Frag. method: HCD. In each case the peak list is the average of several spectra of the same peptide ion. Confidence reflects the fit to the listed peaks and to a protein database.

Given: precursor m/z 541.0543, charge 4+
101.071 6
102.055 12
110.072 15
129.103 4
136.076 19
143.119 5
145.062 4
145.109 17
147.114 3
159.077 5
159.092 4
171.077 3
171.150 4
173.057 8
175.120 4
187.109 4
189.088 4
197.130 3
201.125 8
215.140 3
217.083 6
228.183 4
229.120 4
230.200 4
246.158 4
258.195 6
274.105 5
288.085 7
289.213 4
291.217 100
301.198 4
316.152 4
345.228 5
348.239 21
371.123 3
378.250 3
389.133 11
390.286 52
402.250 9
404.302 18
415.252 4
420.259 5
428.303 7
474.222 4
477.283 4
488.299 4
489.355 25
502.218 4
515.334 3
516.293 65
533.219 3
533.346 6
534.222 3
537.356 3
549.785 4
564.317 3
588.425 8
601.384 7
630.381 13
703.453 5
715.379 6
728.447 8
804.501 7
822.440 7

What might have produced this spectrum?
(+144.10)-TVGNIVTGDDLQTDVVVK(+144.10) (99%)

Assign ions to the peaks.
imm Q at 101.07, internal GD-CO at 145.06, tag ion at 145.11, internal TG at 159.08, internal GD at 173.06, internal TD-CO at 189.09, internal VT at 201.13, internal TD at 217.08, internal DL at 229.12, b1 at 246.16, internal TGD at 274.11, internal GDD at 288.09, y1 at 291.22, internal TDV at 316.15, b2 at 345.23, internal TGDD at 389.13, y2 at 390.29, b3 at 402.25, a4 at 488.30, y3 at 489.36, b4 at 516.29, y4 at 588.43, y5 at 703.45, b6 at 728.45, y6 at 804.50

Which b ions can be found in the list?
b1, b2, b3, b4 and b6.

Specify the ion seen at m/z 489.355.
The peak at m/z 489.355 is the ion y3, which here means the last 3 residues (VVK), charge 1+.

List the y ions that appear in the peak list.
y1, y2, y3, y4, y5 and y6.